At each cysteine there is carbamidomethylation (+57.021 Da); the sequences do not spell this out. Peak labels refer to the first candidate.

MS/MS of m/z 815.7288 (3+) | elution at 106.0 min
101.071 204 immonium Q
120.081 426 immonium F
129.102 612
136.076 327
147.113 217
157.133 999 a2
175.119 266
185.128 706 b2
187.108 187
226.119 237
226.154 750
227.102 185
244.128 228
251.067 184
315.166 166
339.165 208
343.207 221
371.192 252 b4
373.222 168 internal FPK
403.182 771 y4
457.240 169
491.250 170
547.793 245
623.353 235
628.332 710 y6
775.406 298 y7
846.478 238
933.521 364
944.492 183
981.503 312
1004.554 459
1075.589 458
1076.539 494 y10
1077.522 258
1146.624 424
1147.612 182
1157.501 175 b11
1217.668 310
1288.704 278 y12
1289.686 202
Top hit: ALADGDDNKEQLVSDVFPKPESA
Est. probability: 90%
Alternatives: none
Modified residues: none
Molecular formula: C105H165N27O40
Explained intensity: 41%
Backbone bonds with an ion: 7 of 22
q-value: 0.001
Source protein: Uncharacterized protein (D9Q98_006168, A0A9D4Z135)
Position in protein: 229-251
Organism: Chlorella vulgaris
Neutral mass: 2444.165 Da
Residues whose order the peaks leave open: A1-L2, A3-D4, G5-Q11, L12-V13, S14-V16, P18-K19, P20-A23
Likely co-fragmented peptide: VSGVAAAAASGFSLVAPR/2 at m/z 815.95, with y1 175.119, b2 187.108, b3 244.128, y3 343.207, y9 933.521, y10 1004.554, y11 1075.589, y12 1146.624, y13 1217.668

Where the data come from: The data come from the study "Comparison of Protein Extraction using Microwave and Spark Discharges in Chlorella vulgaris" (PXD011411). Organism of origin: Chlorella vulgaris. Sample details: material: whole cells; treatment: spark discharge; extract: pellet; time: directly processed. The proteins underwent trypsin digestion. Fragmentation was carried out by HCD, with Q Exactive as the instrument.